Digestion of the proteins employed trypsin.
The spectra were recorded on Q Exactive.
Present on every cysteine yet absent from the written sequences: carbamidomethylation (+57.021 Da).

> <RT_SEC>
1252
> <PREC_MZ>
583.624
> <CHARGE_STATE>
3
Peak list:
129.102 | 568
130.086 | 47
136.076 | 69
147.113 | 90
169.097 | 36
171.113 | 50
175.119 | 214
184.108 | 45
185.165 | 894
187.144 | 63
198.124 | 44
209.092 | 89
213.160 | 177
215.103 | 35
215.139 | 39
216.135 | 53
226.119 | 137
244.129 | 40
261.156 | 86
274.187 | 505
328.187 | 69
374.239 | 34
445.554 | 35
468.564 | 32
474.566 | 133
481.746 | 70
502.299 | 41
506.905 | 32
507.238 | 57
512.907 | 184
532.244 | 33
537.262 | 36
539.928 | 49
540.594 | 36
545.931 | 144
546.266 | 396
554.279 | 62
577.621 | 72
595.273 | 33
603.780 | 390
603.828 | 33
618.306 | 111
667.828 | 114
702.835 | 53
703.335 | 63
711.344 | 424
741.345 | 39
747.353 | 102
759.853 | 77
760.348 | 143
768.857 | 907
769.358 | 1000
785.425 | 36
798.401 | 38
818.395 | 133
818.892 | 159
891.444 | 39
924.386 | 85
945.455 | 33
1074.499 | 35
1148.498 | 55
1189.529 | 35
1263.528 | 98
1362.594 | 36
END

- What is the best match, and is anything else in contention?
  LVDSKDECSGRVEVR
How sure: 0.99

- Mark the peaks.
  769.358 y13 2+ iso1; 768.857 y13 2+; 185.165 a2; 274.187 y2; 711.344 y12 2+; 546.266 y9 2+; 603.780 y10 2+; 175.119 y1; 512.907 y13 3+; 213.160 b2; 818.892 y14 2+ iso1; 545.931 y14 3+; 760.348 y13-NH3 2+; 474.566 y12 3+; 818.395 y14 2+; 667.828 y11 2+; 759.853 y13-H2O 2+; 577.621 parent-H2O 3+; 481.746 y8 2+; 328.187 b3; 703.335 y12-NH3 2+ iso1; 702.835 y12-NH3 2+; 216.135 internal-SK; 198.124 internal-SK-H2O; 502.299 y4; 244.129 internal-KD; 537.262 y9-H2O 2+; 785.425 y7-NH3; 1189.529 y10-NH3; 1074.499 y9-NH3; 215.103 internal-VD; 945.455 y8-NH3